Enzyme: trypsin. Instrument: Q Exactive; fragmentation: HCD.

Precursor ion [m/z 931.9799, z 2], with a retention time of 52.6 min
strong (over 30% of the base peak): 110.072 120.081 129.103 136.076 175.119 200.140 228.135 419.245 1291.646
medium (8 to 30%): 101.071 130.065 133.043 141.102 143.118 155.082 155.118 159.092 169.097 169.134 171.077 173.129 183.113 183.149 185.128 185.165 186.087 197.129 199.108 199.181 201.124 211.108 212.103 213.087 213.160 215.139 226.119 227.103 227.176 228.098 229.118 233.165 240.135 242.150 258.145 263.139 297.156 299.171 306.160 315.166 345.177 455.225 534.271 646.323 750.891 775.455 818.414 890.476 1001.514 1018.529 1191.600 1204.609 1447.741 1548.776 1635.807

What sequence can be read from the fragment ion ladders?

Charge 2+ and m/z 931.9799 put the neutral mass of the precursor at 1861.945 Da.

y series | from C-terminus | start H2O + H+ (19.018):
y1 175.119: +156.101 = R
y2 306.160: +131.041 = M
y3 419.245: +113.085 = L/I
y4 534.271: +115.026 = D
y6 775.455: +241.184 = a gap that could be K + L/I
y7 890.476: +115.021 = D
y8 1018.529: +128.053 = Q
y9 1204.609: +186.080 = W
y10 1291.646: +87.037 = S
y 1447.741: +156.095 = a gap that could be R, or G + V
y 1548.776: +101.035 = T
y 1635.807: +87.031 = S
What remains between the final y ion and the whole peptide (MH+)? 227.15 = a gap that could be A + R, or K + V, or L/I + N, or Q + V

Start at 1.007 (a proton) and follow the b series from the N-terminus:
b2 228.135: +227.128 = a gap that could be A + R, or L/I + N, or Q + V
b3 315.166: +87.031 = S

Partial sequence: <227.128>ST<156.095>SWQD<241.184>DLMR. Each L may be isoleucine.

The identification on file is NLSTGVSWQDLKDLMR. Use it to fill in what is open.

227.128 = NL (calculated 227.127)
156.095 = GV (calculated 156.090)
241.184 = LK (calculated 241.179)
Whole peptide: calculated 1861.936 Da, measured 1861.945.

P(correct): 90%
Peak labels: [(200.140, "a(2)"), (228.135, "b(2)"), (1291.646, "y(10)"), (175.119, "y(1)"), (419.245, "y(3)"), (159.092, "imm W"), (775.455, "y(6)"), (1447.741, "y(12)"), (201.124, "int LS"), (1204.609, "y(9)"), (101.071, "imm Q"), (534.271, "y(4)"), (890.476, "y(7)"), (1018.529, "y(8)"), (211.108, "b(2)-NH3"), (315.166, "b(3)"), (183.113, "int LS-H2O"), (297.156, "b(3)-H2O"), (240.135, "int TGV-H2O"), (646.323, "y(10)++"), (1635.807, "y(14)"), (306.160, "y(2)"), (173.129, "int LS-CO"), (345.177, "int STGV"), (229.118, "int DL"), (1548.776, "y(13)"), (818.414, "y(14)++"), (455.225, "b(5)-H2O"), (1001.514, "y(8)-NH3"), (258.145, "int TGV")]